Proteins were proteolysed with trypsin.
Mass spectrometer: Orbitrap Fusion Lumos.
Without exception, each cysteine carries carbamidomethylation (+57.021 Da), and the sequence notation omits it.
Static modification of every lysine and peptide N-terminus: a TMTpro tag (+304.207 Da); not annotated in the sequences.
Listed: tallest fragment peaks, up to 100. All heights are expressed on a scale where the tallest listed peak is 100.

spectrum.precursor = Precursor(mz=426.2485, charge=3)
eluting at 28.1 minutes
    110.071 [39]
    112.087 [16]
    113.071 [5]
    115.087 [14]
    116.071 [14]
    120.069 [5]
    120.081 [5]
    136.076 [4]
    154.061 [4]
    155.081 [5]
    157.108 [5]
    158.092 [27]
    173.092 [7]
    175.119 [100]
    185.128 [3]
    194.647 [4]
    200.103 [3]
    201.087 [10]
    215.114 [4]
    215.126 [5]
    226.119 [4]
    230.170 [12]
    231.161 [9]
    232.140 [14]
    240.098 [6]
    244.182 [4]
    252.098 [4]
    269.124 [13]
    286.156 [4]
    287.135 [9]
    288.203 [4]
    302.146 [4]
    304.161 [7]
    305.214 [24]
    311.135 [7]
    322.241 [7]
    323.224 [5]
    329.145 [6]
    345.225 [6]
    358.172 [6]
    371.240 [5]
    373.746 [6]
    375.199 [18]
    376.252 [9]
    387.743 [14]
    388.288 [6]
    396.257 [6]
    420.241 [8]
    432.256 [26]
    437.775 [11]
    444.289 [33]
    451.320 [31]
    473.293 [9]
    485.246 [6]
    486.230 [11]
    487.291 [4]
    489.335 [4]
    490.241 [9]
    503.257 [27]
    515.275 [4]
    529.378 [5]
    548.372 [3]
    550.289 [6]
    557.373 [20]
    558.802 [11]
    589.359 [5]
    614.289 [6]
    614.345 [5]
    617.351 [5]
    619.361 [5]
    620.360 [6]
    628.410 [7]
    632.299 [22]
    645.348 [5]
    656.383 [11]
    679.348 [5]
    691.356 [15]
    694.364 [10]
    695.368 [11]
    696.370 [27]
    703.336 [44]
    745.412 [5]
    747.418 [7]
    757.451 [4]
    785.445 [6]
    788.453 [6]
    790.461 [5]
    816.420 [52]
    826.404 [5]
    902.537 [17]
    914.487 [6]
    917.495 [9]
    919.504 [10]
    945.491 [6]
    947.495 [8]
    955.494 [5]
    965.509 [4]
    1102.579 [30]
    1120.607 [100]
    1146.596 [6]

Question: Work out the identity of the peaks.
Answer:
175.119  y1
304.161  y2
375.199  y3
503.257  y4
632.299  y5
703.336  y6
816.420  y7
231.161  b1 2+
323.224  b3 2+
387.743  b4 2+
902.537  b5
487.291  b6 2+
157.108  y1-H2O
158.092  y1-NH3
287.135  y2-NH3
358.172  y3-NH3
485.246  y4-H2O
486.230  y4-NH3
614.289  y5-H2O
557.373  b2-NH3
628.410  b3-NH3
757.451  b4-NH3
420.241  p-H2O 3+
311.135  int AEQ-H2O
329.145  int AEQ
112.087  imm. R-NH3
305.214  tag ion

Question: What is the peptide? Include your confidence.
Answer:
#1 RLAEQAER | firm, 99%

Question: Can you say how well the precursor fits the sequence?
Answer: The error is +1.3 ppm, given a calculated m/z of 426.2479.

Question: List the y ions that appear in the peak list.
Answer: y1, y2, y3, y4, y5, y6 and y7.